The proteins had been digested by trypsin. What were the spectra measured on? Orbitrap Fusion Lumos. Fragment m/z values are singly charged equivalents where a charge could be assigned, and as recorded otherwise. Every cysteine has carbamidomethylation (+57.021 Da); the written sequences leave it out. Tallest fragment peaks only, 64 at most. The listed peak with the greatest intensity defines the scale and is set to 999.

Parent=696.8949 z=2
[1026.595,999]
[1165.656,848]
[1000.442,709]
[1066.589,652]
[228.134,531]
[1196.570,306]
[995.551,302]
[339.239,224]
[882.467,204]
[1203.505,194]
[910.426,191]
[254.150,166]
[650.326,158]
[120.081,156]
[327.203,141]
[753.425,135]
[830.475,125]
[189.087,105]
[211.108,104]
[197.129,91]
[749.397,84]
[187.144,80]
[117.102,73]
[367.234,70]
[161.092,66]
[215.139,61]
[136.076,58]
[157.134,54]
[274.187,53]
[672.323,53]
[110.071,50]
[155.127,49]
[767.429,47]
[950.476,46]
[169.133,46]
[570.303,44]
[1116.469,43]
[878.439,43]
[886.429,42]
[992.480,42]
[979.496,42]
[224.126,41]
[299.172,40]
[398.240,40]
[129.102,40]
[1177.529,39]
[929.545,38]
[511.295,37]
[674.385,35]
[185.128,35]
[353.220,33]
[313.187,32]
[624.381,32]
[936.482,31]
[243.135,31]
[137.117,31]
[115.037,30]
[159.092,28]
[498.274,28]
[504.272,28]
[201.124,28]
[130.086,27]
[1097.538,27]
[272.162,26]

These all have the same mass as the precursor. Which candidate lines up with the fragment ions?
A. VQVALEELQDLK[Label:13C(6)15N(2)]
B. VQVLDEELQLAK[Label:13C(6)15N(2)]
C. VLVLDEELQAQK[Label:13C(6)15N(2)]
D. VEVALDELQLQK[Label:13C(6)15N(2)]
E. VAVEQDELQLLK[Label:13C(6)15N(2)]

Pick A, VQVALEELQDLK[Label:13C(6)15N(2)]. Totals of matched b and y ions: 12 for A, 5 for B, 1 for C, 1 for D and 1 for E.

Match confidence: 99%
Peaks accounted for: y1-H2O = 137.117, y1 = 155.127, b2-NH3 = 211.108, b2 = 228.134, int. QVA = 299.172, b3 = 327.203, b4 = 398.240, y8^2 = 498.274, y4 = 511.295, y5 = 624.381, y6 = 753.425, y7 = 882.467, y8 = 995.551, y9 = 1066.589, y10 = 1165.656